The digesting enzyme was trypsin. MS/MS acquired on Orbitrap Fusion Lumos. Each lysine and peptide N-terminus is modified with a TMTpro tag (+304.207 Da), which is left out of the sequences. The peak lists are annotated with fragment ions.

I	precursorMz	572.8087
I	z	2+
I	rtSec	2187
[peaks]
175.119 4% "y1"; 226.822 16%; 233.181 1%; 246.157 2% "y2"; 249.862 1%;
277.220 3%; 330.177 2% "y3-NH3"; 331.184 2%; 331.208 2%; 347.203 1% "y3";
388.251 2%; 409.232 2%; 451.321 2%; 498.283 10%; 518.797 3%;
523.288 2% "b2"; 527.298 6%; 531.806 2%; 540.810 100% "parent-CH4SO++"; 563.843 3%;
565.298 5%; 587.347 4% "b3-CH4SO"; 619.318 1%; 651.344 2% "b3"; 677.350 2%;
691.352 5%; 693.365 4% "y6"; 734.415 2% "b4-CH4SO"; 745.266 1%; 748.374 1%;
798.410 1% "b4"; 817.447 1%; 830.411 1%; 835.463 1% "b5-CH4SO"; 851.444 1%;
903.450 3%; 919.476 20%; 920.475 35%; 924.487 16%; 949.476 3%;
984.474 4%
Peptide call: M(+15.99)AQFTAR, probability 90%
Mods: oxidation on M1
Matched intensity: 45%
Bond coverage: 6 of 6
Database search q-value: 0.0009
Precursor neutral mass: 1143.603 Da
Residues whose order the peaks leave open: none